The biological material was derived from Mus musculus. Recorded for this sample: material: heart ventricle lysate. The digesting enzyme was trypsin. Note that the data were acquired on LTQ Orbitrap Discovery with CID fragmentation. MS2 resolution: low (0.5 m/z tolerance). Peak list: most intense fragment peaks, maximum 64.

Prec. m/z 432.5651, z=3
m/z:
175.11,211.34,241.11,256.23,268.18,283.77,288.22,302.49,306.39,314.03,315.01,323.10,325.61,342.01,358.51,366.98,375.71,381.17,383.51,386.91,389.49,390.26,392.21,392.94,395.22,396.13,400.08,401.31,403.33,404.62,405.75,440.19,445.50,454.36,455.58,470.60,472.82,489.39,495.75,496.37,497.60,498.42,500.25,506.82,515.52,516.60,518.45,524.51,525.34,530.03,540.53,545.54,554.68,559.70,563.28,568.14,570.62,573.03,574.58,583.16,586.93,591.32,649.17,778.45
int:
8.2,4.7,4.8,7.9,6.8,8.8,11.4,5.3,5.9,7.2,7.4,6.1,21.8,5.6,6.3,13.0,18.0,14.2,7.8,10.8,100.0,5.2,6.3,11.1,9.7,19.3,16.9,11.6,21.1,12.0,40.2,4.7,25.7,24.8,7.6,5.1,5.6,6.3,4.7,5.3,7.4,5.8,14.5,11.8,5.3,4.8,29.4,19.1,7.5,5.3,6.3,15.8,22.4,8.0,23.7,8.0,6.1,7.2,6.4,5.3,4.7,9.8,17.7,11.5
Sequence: [Carbamidomethyl]-LIHGGNEETLR
How sure: 0.70
Annotated peaks: 175.11 is y1+, 256.23 is a2+, 268.18 is b5++, 288.22 is y2+, 325.61 is b6++, 389.49 is y3+, 403.33 is b3-H2O+, 445.50 is b8-H2O++, 454.36 is b8++, 500.25 is y4-H2O+, 506.82 is y9++, 518.45 is y4+, 563.28 is y10++, 778.45 is b7+